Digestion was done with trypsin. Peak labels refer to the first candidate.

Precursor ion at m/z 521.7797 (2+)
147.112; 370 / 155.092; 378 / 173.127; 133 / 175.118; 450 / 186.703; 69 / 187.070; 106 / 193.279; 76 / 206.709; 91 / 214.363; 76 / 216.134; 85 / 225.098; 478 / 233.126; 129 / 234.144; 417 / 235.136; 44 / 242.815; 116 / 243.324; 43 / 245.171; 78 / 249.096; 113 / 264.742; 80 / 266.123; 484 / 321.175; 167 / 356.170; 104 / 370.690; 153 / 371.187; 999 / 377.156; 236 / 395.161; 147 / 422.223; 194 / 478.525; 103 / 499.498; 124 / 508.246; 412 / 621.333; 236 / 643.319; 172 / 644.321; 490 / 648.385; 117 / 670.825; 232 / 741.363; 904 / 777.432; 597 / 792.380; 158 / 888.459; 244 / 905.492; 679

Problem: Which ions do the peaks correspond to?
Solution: 147.112: y1, 234.144: y2, 321.175: y3, 422.223: y4, 648.385: y6, 777.432: y7, 905.492: y8, 266.123: b2, 395.161: b3, 508.246: b4, 621.333: b5, 216.134: y2-H2O, 888.459: y8-NH3, 249.096: b2-NH3, 377.156: b3-H2O, 792.380: b7-NH3, 371.187: int. QEL

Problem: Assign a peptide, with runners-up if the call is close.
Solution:
* HQELLTSSK, probability 99%

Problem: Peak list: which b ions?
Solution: b2, b3, b4 and b5.

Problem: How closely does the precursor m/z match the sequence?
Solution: Calculated m/z: 521.7800; error: -0.6 ppm.

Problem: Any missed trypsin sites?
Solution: Zero missed sites.